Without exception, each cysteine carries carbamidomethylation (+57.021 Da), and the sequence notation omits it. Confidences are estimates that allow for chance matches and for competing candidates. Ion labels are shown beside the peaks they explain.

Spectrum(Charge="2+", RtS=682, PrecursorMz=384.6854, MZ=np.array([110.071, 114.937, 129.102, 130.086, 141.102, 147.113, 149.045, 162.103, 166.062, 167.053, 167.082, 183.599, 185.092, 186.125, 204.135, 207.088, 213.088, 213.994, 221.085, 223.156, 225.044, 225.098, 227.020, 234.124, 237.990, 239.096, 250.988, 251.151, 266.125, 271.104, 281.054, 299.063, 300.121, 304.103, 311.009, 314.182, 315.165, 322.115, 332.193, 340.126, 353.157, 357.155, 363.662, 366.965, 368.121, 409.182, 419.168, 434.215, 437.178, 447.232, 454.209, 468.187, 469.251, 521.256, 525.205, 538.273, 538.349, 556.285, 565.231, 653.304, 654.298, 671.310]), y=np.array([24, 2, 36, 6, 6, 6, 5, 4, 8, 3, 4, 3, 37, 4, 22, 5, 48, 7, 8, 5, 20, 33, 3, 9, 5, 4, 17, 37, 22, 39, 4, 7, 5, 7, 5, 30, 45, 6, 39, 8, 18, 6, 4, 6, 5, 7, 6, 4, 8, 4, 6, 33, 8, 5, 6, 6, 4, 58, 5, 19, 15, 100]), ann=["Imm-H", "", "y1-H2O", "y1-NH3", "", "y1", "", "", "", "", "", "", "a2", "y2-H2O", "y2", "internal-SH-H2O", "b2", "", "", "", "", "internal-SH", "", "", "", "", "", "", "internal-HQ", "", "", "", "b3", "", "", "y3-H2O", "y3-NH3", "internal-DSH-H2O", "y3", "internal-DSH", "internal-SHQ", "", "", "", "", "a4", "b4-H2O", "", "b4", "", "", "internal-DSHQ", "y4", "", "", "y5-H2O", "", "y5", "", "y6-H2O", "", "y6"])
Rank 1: PDSHQGK (99%)
Elemental formula: C31H49N11O12
Matched intensity: 70%
Bonds covered: 6 of 6
Source protein: Glutamine--tRNA ligase (QARS1, P47897)
Protein positions: 753-759
Neutral mass: 767.356 Da
Residues whose order the peaks leave open: none

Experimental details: The sample analysed here came from Homo sapiens. Fragmentation: HCD.